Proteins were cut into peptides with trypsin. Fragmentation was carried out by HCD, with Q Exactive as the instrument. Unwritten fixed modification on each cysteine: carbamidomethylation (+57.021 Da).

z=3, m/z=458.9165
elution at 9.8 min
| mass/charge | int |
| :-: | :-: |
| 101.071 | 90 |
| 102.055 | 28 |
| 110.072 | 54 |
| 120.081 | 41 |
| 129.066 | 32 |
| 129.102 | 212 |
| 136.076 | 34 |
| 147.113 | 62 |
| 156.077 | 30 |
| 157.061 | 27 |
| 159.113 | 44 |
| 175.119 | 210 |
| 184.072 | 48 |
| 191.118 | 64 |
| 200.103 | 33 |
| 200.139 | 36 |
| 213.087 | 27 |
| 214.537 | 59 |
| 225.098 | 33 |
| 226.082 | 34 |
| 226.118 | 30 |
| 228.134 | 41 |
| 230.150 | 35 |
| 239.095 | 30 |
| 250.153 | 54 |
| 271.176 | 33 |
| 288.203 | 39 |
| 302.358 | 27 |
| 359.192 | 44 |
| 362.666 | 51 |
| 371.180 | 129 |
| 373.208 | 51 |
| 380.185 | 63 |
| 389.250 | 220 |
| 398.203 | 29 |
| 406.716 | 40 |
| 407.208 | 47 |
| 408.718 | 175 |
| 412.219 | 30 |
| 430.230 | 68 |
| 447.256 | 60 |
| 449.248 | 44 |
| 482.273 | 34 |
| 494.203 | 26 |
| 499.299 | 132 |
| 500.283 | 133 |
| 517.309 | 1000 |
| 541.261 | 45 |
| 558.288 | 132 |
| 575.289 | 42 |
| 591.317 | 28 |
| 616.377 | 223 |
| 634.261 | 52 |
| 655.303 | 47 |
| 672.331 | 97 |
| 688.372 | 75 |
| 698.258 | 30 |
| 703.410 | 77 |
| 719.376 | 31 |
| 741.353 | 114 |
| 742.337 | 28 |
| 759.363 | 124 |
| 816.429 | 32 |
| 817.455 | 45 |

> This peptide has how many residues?
Peptide length = 12 residues.

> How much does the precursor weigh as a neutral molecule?
1373.728 Da, the result of (m/z minus 1.00728) times 3.

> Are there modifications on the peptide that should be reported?
None.

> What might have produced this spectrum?
KTEAQNSVQTIR
Confidence: secure, 99%
Next best: none

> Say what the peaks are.
101.071 → immonium Q
102.055 → immonium E
175.119 → y1
200.103 → internal-AQ
200.139 → internal-VQ-CO
228.134 → internal-VQ
230.150 → b2
250.153 → y4-H2O++
271.176 → y2-NH3
288.203 → y2
359.192 → b3
371.180 → b7-H2O++
380.185 → b7++
389.250 → y3
412.219 → b4-H2O
430.230 → b4
499.299 → y4-H2O
500.283 → y4-NH3
517.309 → y4
541.261 → b5-NH3
558.288 → b5
616.377 → y5
655.303 → b6-NH3
672.331 → b6
703.410 → y6
741.353 → b7-H2O
742.337 → b7-NH3
759.363 → b7
817.455 → y7

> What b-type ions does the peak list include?
b2, b3, b4, b5, b6 and b7.

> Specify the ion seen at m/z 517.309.
At m/z 517.309 the ion is y4, which denotes the last 4 residues (QTIR), charge 1+.

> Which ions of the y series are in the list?
y1, y2, y3, y4, y5, y6 and y7.

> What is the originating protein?
Alpha-2-macroglobulin (O6C86_16350, A0AAP3HGT9), residues 1100 to 1111 (not unique: other genes encoding it, 4).